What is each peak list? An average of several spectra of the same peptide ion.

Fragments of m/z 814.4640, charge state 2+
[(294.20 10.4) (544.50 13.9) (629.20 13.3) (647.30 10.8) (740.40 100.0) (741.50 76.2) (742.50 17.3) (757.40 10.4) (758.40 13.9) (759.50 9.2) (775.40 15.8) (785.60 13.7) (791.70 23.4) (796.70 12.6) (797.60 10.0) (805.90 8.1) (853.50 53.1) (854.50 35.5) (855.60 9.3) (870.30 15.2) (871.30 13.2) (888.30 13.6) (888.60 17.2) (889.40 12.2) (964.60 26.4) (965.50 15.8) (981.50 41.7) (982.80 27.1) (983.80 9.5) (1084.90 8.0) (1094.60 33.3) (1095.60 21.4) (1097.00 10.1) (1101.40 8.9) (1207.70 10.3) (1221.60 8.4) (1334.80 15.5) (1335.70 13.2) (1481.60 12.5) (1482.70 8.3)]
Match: FGSELLQLPVHLFK - almost certain, 99%
Mods: none | Monoisotopic mass: 1626.9134 Da | Species: Gallus gallus | Order taken from the database: F1-E4, P9-V10
Peak identities:
740.40 y6
853.50 y7
981.50 y8
854.50 y7 13C
1094.60 y9
964.60 y8-NH3
1095.60 y9 13C
888.60 b8
965.50 y8-NH3 13C
775.40 b7
1334.80 b12
870.30 b8-H2O
544.50 y4
758.40 b7-NH3
629.20 b6-H2O
1335.70 b12 13C
1481.60 b13
889.40 b8 13C
647.30 b6
757.40 b7-H2O
294.20 y2
1207.70 y10
1221.60 b11
1482.70 b13 13C

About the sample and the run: The sample material stems from Gallus gallus. Fragmentation by CID. Fragments were measured at unit resolution, so match them within 0.5 m/z.